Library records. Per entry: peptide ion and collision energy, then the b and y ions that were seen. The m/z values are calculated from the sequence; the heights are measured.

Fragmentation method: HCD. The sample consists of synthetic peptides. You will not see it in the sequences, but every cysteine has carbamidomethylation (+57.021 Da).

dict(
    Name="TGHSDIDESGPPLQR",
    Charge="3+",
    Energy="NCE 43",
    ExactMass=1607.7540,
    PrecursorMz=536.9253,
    mzs=[175.119,249.601,257.161,296.135,303.178,305.687,363.656,383.167,416.262,498.194,513.314,610.367,611.278,667.389,726.305,754.421,855.348],
    intensities=[31,2,12,16,7,33,3,7,12,25,100,48,11,27,19,18,4],
    ann=["y1","b5(2+)","y4(2+)","b3","y2","y5(2+)","b7(2+)","b4","y3","b5","y4","y5","b6","y6","b7","y7","b8"]
)

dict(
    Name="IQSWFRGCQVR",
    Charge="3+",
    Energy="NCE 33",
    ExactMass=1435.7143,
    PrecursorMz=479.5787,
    mzs=[175.119,242.150,388.203,461.737,554.777,562.277,598.293,619.298,662.330],
    intensities=[14,6,2,7,9,1,100,6,59],
    ann=["y1","b2","y6(2+)","y7(2+)","y8(2+)","y4","y9(2+)","y5","b5"]
)

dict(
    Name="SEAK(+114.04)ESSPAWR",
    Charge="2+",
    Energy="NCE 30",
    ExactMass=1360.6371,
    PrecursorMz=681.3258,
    mzs=[175.119,217.082,288.119,361.198,432.235,529.288,530.257,537.770,573.289,616.320,637.810,659.299,703.352,746.332,832.395,1074.533,1145.570],
    intensities=[9,21,6,5,3,40,15,29,34,24,1,9,70,3,100,16,15],
    ann=["y1","b2","b3","y2","y3","y4","b4","y8(2+)","y9(2+)","y5","y10(2+)","b5","y6","b6","y7","y8","y9"]
)

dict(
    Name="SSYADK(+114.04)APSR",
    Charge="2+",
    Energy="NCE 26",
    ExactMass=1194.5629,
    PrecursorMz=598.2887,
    mzs=[175.071,175.119,262.151,338.135,359.204,394.206,409.172,429.725,430.241,511.257,524.199,554.773,672.379,766.337,787.406,837.374,858.443,1021.506],
    intensities=[13,4,3,25,76,5,18,17,61,100,13,15,35,22,80,32,92,23],
    ann=["b2","y1","y2","b3","y3","y6(2+)","b4","y7(2+)","y4","y8(2+)","b5","y9(2+)","y5","b6","y6","b7","y7","y8"]
)

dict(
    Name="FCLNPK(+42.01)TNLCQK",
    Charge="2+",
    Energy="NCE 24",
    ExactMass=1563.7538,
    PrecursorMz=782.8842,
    mzs=[147.113,275.171,308.106,421.190,435.202,515.771,535.233,548.286,572.793,629.335,662.329,709.350,763.377,802.392,933.482,1030.535,1130.566,1144.578,1257.662],
    intensities=[5,1,44,18,10,21,25,4,6,5,9,8,12,4,4,100,2,36,24],
    ann=["y1","y2","b2","b3","y3","y8(2+)","b4","y4","y9(2+)","y10(2+)","y5","y11(2+)","y6","b6","y7","y8","b9","y9","y10"]
)

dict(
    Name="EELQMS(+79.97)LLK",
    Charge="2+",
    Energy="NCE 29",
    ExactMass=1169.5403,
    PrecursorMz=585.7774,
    mzs=[147.113,259.092,260.197,373.281,400.193,540.279,671.320,799.378,912.462],
    intensities=[97,100,65,22,16,65,55,20,97],
    ann=["y1","b2","y2","y3","y6(2+)","y4","y5","y6","y7"]
)

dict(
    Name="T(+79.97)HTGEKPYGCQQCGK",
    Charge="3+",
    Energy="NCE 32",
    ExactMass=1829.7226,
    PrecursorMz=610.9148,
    mzs=[147.113,204.134,319.080,364.165,492.223,549.229,613.276,620.282,706.308,756.832,780.313,837.334,1000.398,1097.450],
    intensities=[9,16,8,22,11,76,15,9,39,100,15,74,27,46],
    ann=["y1","y2","b2","y3","y4","y9(2+)","y10(2+)","y5","y12(2+)","y13(2+)","y6","y7","y8","y9"]
)

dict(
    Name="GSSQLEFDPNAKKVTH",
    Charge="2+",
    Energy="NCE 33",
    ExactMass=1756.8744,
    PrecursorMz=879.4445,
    mzs=[145.061,156.077,232.093,257.124,356.193,360.151,447.761,473.235,484.288,578.809,602.278,612.383,643.330,683.420,699.872,749.346,763.902,797.463,807.418,864.373,894.516,1009.543,1156.611,1285.654,1398.738,1402.696,1501.765,1602.812],
    intensities=[10,61,2,41,9,20,13,15,20,3,7,12,4,7,10,5,2,3,5,7,100,20,24,23,11,6,8,5],
    ann=["b2","y1","b3","y2","y3","b4","y8(2+)","b5","y4","y10(2+)","b6","y5","y11(2+)","y6","y12(2+)","b7","y13(2+)","y7","y14(2+)","b8","y8","y9","y10","y11","y12","b13","b14","b15"]
)

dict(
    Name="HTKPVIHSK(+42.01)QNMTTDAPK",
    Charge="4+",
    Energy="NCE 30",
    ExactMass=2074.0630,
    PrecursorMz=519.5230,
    mzs=[147.113,239.114,244.166,266.142,315.203,316.666,357.542,367.209,400.228,407.240,430.230,438.242,450.756,481.922,515.605,531.277,535.809,570.294,599.838,632.325,656.860,676.414,722.380,763.365,813.473,877.408],
    intensities=[10,12,48,4,19,1,1,2,8,4,17,20,1,9,6,53,14,1,22,83,100,3,13,7,2,3],
    ann=["y1","b2","y2","y5(2+)","y3","y6(2+)","b9(3+)","b3","b10(3+)","b7(2+)","y4","b11(3+)","b8(2+)","b12(3+)","b13(3+)","y5","b9(2+)","y15(3+)","b10(2+)","y6","b11(2+)","b6","b12(2+)","y7","b7","y8"]
)

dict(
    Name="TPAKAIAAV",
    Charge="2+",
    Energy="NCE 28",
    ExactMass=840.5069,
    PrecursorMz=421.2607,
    mzs=[118.086,189.123,199.108,260.160,270.145,291.684,327.203,362.721,370.737,373.245,398.240,444.282,469.277,572.377,582.361,643.414,653.398,724.435,740.466],
    intensities=[99,72,19,6,7,2,23,15,100,1,9,1,22,7,20,25,59,58,12],
    ann=["y1","y2","b2","y3","b3","b6(2+)","b7(2+)","b8(2+)","y8(2+)","y4","b4","y5","b5","y6","b6","y7","b7","b8","y8"]
)

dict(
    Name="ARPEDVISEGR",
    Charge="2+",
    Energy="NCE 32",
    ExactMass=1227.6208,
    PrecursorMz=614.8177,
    mzs=[175.119,228.146,232.140,448.215,454.241,501.249,561.299,569.268,660.367,668.336,775.394,781.420,997.495,1001.490,1054.516],
    intensities=[15,54,77,15,15,54,15,62,62,15,23,15,31,100,8],
    ann=["y1","b2","y2","y4","b4","y9(2+)","y5","b5","y6","b6","y7","b7","b9","y9","b10"]
)

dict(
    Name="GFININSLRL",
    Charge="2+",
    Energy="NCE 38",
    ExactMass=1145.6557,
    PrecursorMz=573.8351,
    mzs=[205.097,288.203,318.181,401.287,432.224,488.319,602.362,715.446,829.489,942.573],
    intensities=[23,9,6,5,3,14,67,44,100,27],
    ann=["b2","y2","b3","y3","b4","y4","y5","y6","y7","y8"]
)

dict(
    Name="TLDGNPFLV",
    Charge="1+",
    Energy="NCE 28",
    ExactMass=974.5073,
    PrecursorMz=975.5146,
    mzs=[215.139,231.170,330.166,475.292,501.230,598.283,745.352,858.436],
    intensities=[5,9,5,100,21,8,16,23],
    ann=["b2","y2","b3","y4","b5","b6","b7","b8"]
)

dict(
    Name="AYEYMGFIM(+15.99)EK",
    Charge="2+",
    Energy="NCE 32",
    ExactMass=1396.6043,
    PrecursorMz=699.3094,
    mzs=[147.113,235.108,276.155,364.150,423.191,436.206,527.214,536.275,683.343,740.365,871.405,1034.469,1163.511],
    intensities=[10,100,8,46,41,2,6,21,11,60,33,27,15],
    ann=["y1","b2","y2","b3","y3","y7(2+)","b4","y4","y5","y6","y7","y8","y9"]
)